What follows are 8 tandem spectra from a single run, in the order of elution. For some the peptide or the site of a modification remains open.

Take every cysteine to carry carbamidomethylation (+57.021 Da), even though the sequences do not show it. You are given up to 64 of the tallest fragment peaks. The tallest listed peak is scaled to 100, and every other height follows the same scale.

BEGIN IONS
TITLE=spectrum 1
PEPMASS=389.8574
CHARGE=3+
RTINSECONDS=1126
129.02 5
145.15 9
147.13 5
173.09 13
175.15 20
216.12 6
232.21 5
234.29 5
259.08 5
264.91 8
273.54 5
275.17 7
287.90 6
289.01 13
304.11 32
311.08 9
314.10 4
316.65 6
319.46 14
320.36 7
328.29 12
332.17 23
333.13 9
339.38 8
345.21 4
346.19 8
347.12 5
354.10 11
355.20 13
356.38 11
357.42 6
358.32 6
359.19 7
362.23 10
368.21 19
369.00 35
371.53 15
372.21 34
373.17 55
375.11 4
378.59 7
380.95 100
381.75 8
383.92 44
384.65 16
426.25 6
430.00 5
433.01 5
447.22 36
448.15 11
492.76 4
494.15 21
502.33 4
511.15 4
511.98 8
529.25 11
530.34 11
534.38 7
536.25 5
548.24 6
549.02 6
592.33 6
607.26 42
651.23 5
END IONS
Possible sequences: {"HHNQDM(diox)IIK": "90%"}
Marked peaks: 147.13 (y1) | 275.17 (b2) | 316.65 (b5(2+)) | 355.20 (y3-H2O) | 372.21 (b3-NH3) | 373.17 (y3) | 383.92 (precursor-H2O(3+)) | 447.22 (y7(2+)) | 536.25 (y4) | 651.23 (y5)

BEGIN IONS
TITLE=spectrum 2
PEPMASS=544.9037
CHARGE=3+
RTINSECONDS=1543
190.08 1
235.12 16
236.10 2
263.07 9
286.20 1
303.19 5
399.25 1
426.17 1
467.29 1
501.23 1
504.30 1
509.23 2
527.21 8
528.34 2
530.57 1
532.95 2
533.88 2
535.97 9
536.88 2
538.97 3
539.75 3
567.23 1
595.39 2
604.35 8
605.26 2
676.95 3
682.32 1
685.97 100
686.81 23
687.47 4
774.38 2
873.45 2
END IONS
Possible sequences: {"M(diox)VYEAHSTDYQTR": "85%"}
Marked peaks: 235.12 (a2) | 263.07 (b2) | 527.21 (a4) | 538.97 (precursor-H2O(3+)) | 604.35 (y10(2+)) | 676.95 (y11-H2O(2+)) | 685.97 (y11(2+))

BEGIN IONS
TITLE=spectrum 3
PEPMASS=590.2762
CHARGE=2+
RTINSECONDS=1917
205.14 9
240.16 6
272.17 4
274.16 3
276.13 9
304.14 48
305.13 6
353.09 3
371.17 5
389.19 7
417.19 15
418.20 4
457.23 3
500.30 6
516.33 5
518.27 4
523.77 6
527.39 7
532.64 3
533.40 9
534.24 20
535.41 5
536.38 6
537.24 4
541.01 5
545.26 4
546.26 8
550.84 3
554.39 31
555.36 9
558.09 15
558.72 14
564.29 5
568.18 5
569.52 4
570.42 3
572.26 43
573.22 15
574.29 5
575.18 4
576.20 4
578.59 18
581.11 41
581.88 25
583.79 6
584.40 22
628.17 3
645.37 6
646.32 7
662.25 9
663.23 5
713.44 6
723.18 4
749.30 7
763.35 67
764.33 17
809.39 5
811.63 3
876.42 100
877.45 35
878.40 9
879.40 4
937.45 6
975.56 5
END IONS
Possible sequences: {"M(ox)GVITQYQSH": "99%"}
Marked peaks: 205.14 (b2) | 276.13 (a3) | 304.14 (b3) | 353.09 (y3-H2O) | 371.17 (y3) | 389.19 (a4) | 417.19 (b4) | 418.20 (b4 iso1) | 500.30 (b5-H2O) | 518.27 (b5) | 534.24 (y4) | 535.41 (y4 iso1) | 581.11 (precursor-H2O(2+)) | 646.32 (b6) | 662.25 (y5) | 663.23 (y5 iso1) | 763.35 (y6) | 764.33 (y6 iso1) | 809.39 (b7) | 876.42 (y7) | 877.45 (y7 iso1) | 937.45 (b8) | 975.56 (y8)

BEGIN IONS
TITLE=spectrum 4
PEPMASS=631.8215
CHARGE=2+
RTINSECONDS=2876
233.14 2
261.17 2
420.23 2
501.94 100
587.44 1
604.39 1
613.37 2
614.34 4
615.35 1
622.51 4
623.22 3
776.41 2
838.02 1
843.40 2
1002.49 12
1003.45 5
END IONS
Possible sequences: {"FLPEGDAISASR": "90%"}
Marked peaks: 233.14 (a2) | 261.17 (b2) | 420.23 (y4) | 501.94 (y10(2+)) | 604.39 (y6) | 776.41 (y8) | 843.40 (b8) | 1002.49 (y10) | 1003.45 (y10 iso1)

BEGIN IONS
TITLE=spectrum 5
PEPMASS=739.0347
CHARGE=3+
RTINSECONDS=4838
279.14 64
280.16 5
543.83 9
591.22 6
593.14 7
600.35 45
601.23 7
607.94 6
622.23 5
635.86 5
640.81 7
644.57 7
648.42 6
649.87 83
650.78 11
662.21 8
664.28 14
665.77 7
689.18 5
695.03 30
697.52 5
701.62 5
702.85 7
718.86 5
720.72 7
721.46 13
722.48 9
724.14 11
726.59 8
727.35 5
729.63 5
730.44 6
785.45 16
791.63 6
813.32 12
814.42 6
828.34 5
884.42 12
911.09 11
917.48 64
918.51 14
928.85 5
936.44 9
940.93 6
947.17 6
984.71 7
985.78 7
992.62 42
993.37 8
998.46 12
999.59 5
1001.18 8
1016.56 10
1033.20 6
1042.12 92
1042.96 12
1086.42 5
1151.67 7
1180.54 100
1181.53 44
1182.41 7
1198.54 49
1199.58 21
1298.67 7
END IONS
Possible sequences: {"AEQQLDKDSAIVPVYYYVN": "99%"}
Marked peaks: 543.83 (b10(2+)) | 600.35 (b11(2+)) | 640.81 (b12-H2O(2+)) | 649.87 (b12(2+)) | 721.46 (y5) | 785.45 (a7) | 813.32 (b7) | 911.09 (b16(2+)) | 917.48 (y7) | 918.51 (y7 iso1) | 992.62 (b17(2+)) | 998.46 (b9-NH3 or y8-H2O) | 1016.56 (y8) | 1033.20 (b18-H2O(2+)) | 1042.12 (b18(2+)) | 1086.42 (b10) | 1298.67 (b12)

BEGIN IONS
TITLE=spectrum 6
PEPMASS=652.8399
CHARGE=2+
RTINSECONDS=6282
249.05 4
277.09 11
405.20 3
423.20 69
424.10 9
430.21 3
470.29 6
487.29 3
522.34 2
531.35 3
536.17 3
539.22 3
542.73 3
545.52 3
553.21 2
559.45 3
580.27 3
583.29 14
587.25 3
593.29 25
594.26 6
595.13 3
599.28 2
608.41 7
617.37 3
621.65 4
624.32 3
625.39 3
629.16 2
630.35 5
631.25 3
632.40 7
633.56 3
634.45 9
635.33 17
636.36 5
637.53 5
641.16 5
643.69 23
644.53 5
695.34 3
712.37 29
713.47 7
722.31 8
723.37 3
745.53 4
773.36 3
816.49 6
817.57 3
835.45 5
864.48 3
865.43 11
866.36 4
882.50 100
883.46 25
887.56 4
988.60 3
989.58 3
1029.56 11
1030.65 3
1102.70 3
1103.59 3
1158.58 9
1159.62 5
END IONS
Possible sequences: {"IINELEGIFEGA": "99%"}
Marked peaks: 405.20 (y4-H2O) | 423.20 (y4) | 424.10 (y4 iso1) | 470.29 (b4) | 536.17 (y5) | 583.29 (b5) | 593.29 (y6) | 594.26 (y6 iso1) | 643.69 (precursor-H2O(2+)) | 695.34 (b6-NH3) | 712.37 (b6) | 713.47 (b6 iso1) | 722.31 (y7) | 723.37 (y7 iso1) | 835.45 (y8) | 864.48 (b8-H2O) | 865.43 (b8-NH3) | 866.36 (b8-NH3 iso1) | 882.50 (b8) | 883.46 (b8 iso1) | 1029.56 (b9) | 1030.65 (b9 iso1) | 1158.58 (b10) | 1159.62 (b10 iso1)

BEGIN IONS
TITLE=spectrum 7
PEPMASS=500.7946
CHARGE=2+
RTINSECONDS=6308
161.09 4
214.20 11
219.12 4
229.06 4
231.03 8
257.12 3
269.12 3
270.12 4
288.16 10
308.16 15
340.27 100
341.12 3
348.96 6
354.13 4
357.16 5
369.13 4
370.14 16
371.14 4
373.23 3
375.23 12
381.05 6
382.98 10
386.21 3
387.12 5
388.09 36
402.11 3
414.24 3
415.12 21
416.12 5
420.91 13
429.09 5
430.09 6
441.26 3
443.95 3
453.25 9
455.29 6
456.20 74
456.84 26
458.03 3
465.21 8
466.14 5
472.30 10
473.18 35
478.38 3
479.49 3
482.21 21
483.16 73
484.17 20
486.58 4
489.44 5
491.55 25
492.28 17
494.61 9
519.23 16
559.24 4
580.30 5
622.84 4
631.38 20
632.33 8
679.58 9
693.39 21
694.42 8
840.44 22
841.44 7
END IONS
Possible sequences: {"NAALPILFAA": "65%"}
Marked peaks: 161.09 (y2) | 229.06 (a3) | 257.12 (b3) | 308.16 (y3) | 370.14 (b4) | 371.14 (b4 iso1) | 580.30 (b6) | 631.38 (y6) | 632.33 (y6 iso1) | 693.39 (b7) | 694.42 (b7 iso1) | 840.44 (b8) | 841.44 (b8 iso1)

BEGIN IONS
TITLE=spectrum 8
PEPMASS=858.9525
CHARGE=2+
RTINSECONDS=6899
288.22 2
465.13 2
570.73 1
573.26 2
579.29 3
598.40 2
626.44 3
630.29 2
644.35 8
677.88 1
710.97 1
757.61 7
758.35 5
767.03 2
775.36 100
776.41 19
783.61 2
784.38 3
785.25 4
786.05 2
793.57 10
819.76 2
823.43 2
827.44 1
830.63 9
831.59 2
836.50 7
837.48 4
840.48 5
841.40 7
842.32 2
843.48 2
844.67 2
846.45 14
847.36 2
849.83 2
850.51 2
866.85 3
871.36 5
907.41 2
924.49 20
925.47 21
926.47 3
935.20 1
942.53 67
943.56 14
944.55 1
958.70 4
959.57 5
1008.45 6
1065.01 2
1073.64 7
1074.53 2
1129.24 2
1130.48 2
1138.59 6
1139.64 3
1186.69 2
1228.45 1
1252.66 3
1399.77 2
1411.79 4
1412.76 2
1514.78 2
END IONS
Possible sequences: {"GTFPQLNLAPVNFDAL": "99%"}
Marked peaks: 579.29 (y5) | 626.44 (b6-H2O) | 644.35 (b6) | 775.36 (y7) | 776.41 (y7 iso1) | 843.48 (a8) | 846.45 (y8) | 847.36 (y8 iso1) | 871.36 (b8) | 924.49 (b9-H2O) | 925.47 (b9-NH3) | 926.47 (b9-NH3 iso1) | 942.53 (b9) | 943.56 (b9 iso1) | 959.57 (y9) | 1073.64 (y10) | 1074.53 (y10 iso1) | 1138.59 (b11) | 1139.64 (b11 iso1) | 1252.66 (b12) | 1399.77 (b13) | 1411.79 (y13) | 1412.76 (y13 iso1) | 1514.78 (b14)

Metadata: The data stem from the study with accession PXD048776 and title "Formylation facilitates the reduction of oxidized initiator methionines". Sample from Escherichia coli. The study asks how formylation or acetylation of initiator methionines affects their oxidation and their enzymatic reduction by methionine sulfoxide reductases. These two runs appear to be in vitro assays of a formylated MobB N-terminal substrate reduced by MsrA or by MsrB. Recorded for this sample: method: C18 nanoLC, Orbitrap Fusion Lumos, positive mode, DDA CID. Enzymatic digestion was performed using trypsin. The peptide ions were fragmented by CID. Low-resolution MS/MS; allow 0.5 m/z on fragment masses.